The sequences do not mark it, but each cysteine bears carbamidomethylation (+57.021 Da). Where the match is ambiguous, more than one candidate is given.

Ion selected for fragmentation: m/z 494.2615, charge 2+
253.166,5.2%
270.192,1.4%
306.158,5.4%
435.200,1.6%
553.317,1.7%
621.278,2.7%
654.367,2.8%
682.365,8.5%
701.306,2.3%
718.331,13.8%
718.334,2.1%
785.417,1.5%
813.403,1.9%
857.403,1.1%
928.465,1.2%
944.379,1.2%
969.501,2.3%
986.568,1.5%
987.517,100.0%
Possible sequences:
1. LRPWEMR - 99%
Elemental formula: C44H70N14O10S
Mass error: -3.6 ppm
Matched intensity: 86%
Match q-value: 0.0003
Protein: Tetratricopeptide TPR_2 repeat protein (Amuc_0025, B2UL83)
Position in protein: 245-251
Organism: Akkermansia muciniphila
Annotated peaks: 987.52 = p, 682.37 = b5, 306.16 = y2, 253.17 = b2-NH3, 654.37 = a5, 621.28 = y4, 701.31 = y5-NH3, 718.33 = y5, 813.40 = b6, 553.32 = b4, 435.20 = y3, 270.19 = b2, 857.40 = y6-NH3

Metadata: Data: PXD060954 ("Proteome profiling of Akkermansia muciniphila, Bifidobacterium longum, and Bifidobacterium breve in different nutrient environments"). The origin of the sample is Akkermansia muciniphila ATCC BAA-835. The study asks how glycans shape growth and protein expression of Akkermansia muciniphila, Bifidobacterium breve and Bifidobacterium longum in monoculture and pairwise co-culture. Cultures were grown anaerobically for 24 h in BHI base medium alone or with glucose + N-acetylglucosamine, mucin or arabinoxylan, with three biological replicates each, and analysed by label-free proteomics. Conditions of this sample: strain: ATCC BAA-835; treatment: monoculture; medium: BHI base medium; material: cell pellet; time: 24 h. The protease here was trypsin. MS instrument: timsTOF Pro.